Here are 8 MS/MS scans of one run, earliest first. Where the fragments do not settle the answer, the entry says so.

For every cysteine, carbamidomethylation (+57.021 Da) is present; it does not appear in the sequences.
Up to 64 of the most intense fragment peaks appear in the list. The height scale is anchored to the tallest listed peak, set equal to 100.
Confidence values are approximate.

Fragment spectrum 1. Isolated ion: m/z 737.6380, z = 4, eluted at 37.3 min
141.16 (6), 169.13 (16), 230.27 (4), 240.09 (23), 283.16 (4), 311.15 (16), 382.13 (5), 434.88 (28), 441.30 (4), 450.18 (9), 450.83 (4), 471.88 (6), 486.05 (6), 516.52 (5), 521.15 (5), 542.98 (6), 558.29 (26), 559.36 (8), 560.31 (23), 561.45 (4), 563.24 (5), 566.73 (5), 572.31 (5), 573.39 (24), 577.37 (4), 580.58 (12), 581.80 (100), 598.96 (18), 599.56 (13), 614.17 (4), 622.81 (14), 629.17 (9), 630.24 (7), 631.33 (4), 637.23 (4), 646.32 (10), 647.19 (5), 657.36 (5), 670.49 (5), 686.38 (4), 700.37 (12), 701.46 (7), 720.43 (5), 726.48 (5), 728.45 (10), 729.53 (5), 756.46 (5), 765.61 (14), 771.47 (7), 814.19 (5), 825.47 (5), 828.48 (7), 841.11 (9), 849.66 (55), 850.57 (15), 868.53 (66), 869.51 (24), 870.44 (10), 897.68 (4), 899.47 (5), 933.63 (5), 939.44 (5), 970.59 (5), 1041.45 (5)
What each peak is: 558.29 is y6; 629.17 is y7; 700.37 is y8; 771.47 is y9; 868.53 is y10; 434.88 is y10^2; 939.44 is y11; 686.38 is b6; 828.48 is b8; 899.47 is b9; 450.18 is b9^2; 970.59 is b10; 1041.45 is b11; 765.61 is b16^2; 814.19 is b17^2; 849.66 is b18^2; 933.63 is b20^2; 622.81 is b20^3; 559.36 is y6 isotope; 701.46 is y8 isotope; 869.51 is y10 isotope
Sequences that fit:
  ITKEDVAAAAAN[+0.9840]KSSAPAPAAAAPAAAPAGSAR at M+1 (high, 90%)
Modified residues: deamidation on N12; Formula: C125H208N38O44; Intensity explained: 42%; Residues the ladder does not order: I1-V6, N12-A16, P19-A20, P28-R33

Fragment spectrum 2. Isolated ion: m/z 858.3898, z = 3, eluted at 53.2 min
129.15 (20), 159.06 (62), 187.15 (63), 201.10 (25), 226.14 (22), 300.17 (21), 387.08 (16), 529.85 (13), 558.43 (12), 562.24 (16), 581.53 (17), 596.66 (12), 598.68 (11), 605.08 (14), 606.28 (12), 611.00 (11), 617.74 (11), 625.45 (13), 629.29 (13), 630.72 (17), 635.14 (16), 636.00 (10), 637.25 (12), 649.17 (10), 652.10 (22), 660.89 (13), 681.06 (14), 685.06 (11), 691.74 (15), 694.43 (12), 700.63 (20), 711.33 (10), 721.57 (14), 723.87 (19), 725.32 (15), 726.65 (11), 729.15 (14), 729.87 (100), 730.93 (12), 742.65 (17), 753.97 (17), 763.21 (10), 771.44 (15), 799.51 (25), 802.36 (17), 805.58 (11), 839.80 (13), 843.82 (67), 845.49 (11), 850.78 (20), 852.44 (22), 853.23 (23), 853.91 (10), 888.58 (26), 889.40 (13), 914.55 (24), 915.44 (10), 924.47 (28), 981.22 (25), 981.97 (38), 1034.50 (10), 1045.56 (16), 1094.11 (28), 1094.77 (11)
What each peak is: 558.43 is y4; 629.29 is y5; 799.51 is y7; 914.55 is y8; 694.43 is y12^2; 924.47 is y17^2; 1045.56 is y19^2; 1094.11 is y20^2; 729.87 is y20^3; 187.15 is b2; 159.06 is a2; 915.44 is y8 isotope
Sequences that fit:
  SVLSPQNAATGCDN[+0.9840]DKDGIAYYGR (moderate, 70%)
  SVLSPQN[+0.9840]AATGCDNDKDGIAYYGR (very low, 10%)
Localization is not certain.

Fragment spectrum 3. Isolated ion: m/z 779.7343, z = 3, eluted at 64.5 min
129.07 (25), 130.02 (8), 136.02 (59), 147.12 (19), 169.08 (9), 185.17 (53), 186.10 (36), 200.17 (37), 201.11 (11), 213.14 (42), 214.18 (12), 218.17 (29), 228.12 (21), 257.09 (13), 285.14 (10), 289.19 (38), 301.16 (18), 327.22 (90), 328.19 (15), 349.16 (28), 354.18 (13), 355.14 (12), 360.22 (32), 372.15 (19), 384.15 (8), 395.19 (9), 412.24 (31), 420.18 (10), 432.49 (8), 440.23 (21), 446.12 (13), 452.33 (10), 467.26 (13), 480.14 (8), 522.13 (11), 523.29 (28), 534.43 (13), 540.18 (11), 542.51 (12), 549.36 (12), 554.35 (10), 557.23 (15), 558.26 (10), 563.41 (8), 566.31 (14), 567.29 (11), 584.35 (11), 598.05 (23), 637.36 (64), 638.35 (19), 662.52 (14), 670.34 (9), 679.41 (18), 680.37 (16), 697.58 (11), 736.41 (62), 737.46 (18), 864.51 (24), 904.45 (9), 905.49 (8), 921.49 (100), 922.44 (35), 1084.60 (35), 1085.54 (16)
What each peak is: 147.12 is y1; 218.17 is y2; 289.19 is y3; 360.22 is y4; 523.29 is y5; 637.36 is y6; 736.41 is y7; 864.51 is y8; 921.49 is y9; 1084.60 is y10; 213.14 is b2; 327.22 is b3; 440.23 is b4; 584.35 is b6; 697.58 is b7; 563.41 is b12^2; 129.07 is y1-18; 200.17 is y2-18; 904.45 is y9-17; 566.31 is b6-18; 679.41 is b7-18; 554.35 is b12-18^2; 185.17 is a2; 136.02 is Imm-Y; 638.35 is y6 isotope; 922.44 is y9 isotope; 1085.54 is y10 isotope
Sequences that fit:
  IVNIGSIN[+0.9840]GQAGQYGQVNYAAAK (moderate, 75%)
  IVNIGSINGQ[+0.9840]AGQYGQVNYAAAK (very low, 5%)

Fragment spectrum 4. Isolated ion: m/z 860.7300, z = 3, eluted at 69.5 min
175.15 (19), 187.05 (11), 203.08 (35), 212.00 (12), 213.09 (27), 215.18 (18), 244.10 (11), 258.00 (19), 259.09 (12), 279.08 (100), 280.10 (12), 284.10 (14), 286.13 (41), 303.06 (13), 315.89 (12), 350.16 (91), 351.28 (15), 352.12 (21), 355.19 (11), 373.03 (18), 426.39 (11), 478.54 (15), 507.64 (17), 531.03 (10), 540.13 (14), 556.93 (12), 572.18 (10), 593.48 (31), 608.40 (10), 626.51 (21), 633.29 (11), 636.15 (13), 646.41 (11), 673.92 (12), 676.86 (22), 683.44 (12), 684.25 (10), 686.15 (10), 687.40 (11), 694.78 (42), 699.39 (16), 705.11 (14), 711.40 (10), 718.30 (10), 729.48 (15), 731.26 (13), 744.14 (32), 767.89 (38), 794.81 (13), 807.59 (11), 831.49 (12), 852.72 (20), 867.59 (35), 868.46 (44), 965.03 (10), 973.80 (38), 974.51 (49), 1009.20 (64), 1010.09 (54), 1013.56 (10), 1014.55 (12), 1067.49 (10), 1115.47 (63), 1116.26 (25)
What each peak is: 175.15 is y1; 286.13 is y5^2; 1013.56 is y9; 593.48 is y11^2; 694.78 is y13^2; 867.59 is y17^2; 973.80 is y19^2; 1009.20 is y20^2; 1115.47 is y22^2; 744.14 is y22^3; 279.08 is b2; 350.16 is b3; 633.29 is b6; 215.18 is y2-17; 351.28 is b3 isotope
Sequences that fit:
  M[+15.9949]MAPDAPDFGAASDGDGDRNLIIGR at M+2 (low, 50%)
  MM[+15.9949]APDAPDFGAASDGDGDRNLIIGR at M+2 (low, 45%)
Localization is not certain.

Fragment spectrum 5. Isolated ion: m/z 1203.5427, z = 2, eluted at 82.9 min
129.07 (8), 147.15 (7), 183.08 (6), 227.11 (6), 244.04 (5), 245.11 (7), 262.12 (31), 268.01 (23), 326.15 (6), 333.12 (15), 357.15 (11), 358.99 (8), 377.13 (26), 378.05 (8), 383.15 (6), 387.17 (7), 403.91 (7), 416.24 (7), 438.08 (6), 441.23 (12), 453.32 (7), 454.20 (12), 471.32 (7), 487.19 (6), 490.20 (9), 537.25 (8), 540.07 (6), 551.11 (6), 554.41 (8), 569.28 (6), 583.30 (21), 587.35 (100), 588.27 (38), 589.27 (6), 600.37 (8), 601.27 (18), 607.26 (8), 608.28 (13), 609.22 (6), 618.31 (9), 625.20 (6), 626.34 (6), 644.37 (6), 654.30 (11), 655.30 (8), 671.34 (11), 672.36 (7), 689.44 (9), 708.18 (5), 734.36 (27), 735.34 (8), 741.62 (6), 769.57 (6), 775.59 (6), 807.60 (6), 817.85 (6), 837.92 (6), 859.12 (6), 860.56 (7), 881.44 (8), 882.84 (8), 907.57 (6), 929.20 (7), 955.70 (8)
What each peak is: 147.15 is y1; 262.12 is y2; 377.13 is y3; 490.20 is y4; 587.35 is y5; 734.36 is y6; 881.44 is y7; 357.15 is b4; 471.32 is b5; 618.31 is b6; 689.44 is b7; 129.07 is y1-18; 244.04 is y2-18; 245.11 is y2-17; 569.28 is y5-18; 268.01 is b3-18; 453.32 is b5-18; 454.20 is b5-17; 600.37 is b6-18; 601.27 is b6-17; 671.34 is b7-18; 378.05 is y3 isotope; 588.27 is y5 isotope; 735.34 is y6 isotope
Sequences that fit:
  ATIANM[+15.9949]APEYGATCGFFPIDDK at M+1 (very high, 99%)
Modified residues: oxidation on M6; Formula: C106H157N25O35S2; Intensity explained: 57%; Residues the ladder does not order: A1-A4, P8-G15

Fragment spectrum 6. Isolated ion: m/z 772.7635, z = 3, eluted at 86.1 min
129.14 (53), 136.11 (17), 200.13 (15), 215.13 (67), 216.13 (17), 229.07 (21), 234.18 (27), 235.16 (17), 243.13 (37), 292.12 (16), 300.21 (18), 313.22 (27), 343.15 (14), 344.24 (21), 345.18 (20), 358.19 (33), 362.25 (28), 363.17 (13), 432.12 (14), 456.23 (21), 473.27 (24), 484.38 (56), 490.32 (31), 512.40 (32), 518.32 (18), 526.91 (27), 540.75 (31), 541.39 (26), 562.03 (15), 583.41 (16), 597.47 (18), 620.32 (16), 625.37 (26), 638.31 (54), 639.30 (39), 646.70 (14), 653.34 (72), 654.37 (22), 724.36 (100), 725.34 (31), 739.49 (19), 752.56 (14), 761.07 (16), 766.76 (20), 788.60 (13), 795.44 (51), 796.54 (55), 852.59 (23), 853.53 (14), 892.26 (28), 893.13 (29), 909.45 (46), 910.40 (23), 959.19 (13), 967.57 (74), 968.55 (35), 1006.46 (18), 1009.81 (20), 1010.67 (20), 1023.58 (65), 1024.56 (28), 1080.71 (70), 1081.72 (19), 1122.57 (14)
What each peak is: 234.18 is y2; 362.25 is y3; 490.32 is y4; 653.34 is y5; 724.36 is y6; 795.44 is y7; 909.45 is y8; 1023.58 is y9; 1122.57 is y10; 562.03 is y10^2; 200.13 is b2; 313.22 is b3; 512.40 is b5; 625.37 is b6; 739.49 is b8; 852.59 is b9; 967.57 is b10; 1080.71 is b11; 540.75 is b11^2; 761.07 is b15^2; 796.54 is b16^2; 129.14 is y1-18; 344.24 is y3-18; 473.27 is y4-17; 1006.46 is y9-17; 484.38 is b10^2 or a5; 597.47 is b12^2 or a6; 766.76 is parent-18^3; 136.11 is Imm-Y; 654.37 is y5 isotope; 725.34 is y6 isotope; 853.53 is b9 isotope; 910.40 is y8 isotope; 968.55 is b10 isotope; 1024.56 is y9 isotope; 1081.72 is b11 isotope
Sequences that fit:
  KAIAQLGGLDLLVNNAAYQQSK at M+1 (very high, 99%)
Modified residues: none; Formula: C102H171N29O32; Intensity explained: 65%; From protein: SDR family oxidoreductase (N4G62_01790, A0ABU5LLE8); Residues the ladder does not order: K1-A2, A4-Q5, S21-K22

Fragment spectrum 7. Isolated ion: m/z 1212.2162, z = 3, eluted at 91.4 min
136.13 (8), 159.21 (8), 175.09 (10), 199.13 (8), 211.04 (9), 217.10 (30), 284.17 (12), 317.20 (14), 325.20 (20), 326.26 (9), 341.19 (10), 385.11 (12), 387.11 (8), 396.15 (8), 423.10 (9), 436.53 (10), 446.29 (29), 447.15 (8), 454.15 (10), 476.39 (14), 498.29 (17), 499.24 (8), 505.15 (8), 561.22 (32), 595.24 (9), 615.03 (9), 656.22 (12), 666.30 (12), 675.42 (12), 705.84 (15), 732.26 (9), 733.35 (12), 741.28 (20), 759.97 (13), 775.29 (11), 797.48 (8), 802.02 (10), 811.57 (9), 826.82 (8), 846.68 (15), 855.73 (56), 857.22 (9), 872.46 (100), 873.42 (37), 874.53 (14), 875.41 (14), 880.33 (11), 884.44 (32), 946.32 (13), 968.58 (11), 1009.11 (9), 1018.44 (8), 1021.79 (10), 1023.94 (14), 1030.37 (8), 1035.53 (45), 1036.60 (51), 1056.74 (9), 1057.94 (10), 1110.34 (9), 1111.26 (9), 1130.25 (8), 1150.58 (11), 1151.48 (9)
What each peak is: 175.09 is y1; 317.20 is y3; 446.29 is y4; 561.22 is y5; 775.29 is y7; 872.46 is y8; 1035.53 is y9; 1150.58 is y10; 855.73 is y15^2; 217.10 is b2; 385.11 is b4; 498.29 is b5; 741.28 is b7; 826.82 is b14^2; 199.13 is b2-18; 595.24 is b6-17; 136.13 is Imm-Y; 447.15 is y4 isotope; 873.42 is y8 isotope; 1151.48 is y10 isotope
Sequences that fit:
  TDAPLNESDMKTWYSQGPEGYIDYPTLDEAAR at M+1 (high, 90%)
Modified residues: none; Formula: C159H233N39O57S; Intensity explained: 48%; From protein: Alkene reductase (N4G62_09990, A0ABU5LRM7); Residues the ladder does not order: T1-D2, A3-P4, N6-E7, S8-Y14, S15-G17, P18-I22, T26-L27

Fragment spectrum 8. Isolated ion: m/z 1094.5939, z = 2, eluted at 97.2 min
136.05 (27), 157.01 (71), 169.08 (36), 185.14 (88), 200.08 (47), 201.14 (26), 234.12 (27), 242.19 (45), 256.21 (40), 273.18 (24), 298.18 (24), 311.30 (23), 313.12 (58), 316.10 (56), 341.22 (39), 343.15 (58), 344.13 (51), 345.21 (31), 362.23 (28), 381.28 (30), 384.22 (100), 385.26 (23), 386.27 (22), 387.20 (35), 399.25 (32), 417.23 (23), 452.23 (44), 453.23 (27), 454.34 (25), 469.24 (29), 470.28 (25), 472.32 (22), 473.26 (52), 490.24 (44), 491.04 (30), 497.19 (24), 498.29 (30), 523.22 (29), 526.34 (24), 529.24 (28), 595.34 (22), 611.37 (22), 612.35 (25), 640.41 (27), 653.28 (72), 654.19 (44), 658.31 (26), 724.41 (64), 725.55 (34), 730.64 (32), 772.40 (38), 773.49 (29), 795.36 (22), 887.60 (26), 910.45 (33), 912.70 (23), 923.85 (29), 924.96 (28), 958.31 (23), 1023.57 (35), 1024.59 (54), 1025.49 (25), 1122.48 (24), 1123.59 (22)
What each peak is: 234.12 is y2; 362.23 is y3; 490.24 is y4; 653.28 is y5; 795.36 is y7; 1023.57 is y9; 1122.48 is y10; 185.14 is b2; 256.21 is b3; 384.22 is b4; 497.19 is b5; 611.37 is b7; 472.32 is y4-18; 157.01 is a2; 469.24 is a5; 526.34 is a6; 724.41 is y6 or b8; 136.05 is Imm-Y; 385.26 is b4 isotope
Sequences that fit:
  AIAQLGGLDLLVNNAAYQQSK at M+1 (high, 95%)
Modified residues: none; Formula: C96H159N27O31; Intensity explained: 35%; From protein: SDR family oxidoreductase (N4G62_01790, A0ABU5LLE8); Residues the ladder does not order: A1-I2, L8-L11, S20-K21

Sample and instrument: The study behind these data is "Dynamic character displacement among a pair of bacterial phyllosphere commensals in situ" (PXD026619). The study covers Rhizobium sp. Leaf68 and Sphingomonas sp. Leaf257. Proteolytic enzyme: trypsin. Acquisition: HCD on Orbitrap Fusion. Fragment m/z values are accurate only to about 0.5.